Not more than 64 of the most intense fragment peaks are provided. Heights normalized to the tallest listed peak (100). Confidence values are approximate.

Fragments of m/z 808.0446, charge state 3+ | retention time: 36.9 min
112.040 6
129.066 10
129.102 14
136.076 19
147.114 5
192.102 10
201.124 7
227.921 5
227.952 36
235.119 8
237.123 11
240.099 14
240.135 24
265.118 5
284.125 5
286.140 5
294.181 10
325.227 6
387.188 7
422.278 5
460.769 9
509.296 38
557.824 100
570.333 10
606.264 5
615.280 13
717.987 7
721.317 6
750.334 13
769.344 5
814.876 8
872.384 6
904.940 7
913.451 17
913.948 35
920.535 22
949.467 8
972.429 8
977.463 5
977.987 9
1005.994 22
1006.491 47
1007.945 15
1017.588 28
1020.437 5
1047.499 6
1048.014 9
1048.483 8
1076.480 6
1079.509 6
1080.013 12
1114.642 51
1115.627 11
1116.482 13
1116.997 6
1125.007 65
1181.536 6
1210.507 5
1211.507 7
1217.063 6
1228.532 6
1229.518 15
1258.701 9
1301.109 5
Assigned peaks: 129.102 (y1-H2O), 136.076 (immonium Y), 147.114 (y1), 237.123 (a2), 265.118 (b2), 294.181 (y2), 422.278 (y3), 904.940 (y14-NH3²⁺), 913.451 (y14²⁺), 913.948 (y14²⁺ 13C), 977.463 (y16²⁺), 1005.994 (y17²⁺), 1006.491 (y17²⁺ 13C), 1079.509 (y18²⁺), 1080.013 (y18²⁺ 13C)
Sequence: YTM[+15.9949]GGAPDYDRSQWLNEKFK
P(correct): 0.90
Other contenders: none close
Elemental formula: C108H156N28O34S
Precursor mass error: +2.5 ppm
Order taken from the database: Y1-T2, G5-A6, P7-E17
Probably mixed in: SLSAGSPPPGPVPAGGLR, charge 2, m/z 808.94; its peaks: 201.124 (b2), 920.535 (y10), 1017.588 (y11), 1114.642 (y12), 1258.701 (y14)

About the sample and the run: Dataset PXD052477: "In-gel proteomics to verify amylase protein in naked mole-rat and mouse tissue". The study covers Mus musculus and Heterocephalus glaber. Recorded for this sample: extract: in-gel tryptic digest. Peptides were produced with trypsin as the protease. Fragmentation was carried out by HCD, with Orbitrap Exploris 480 as the instrument.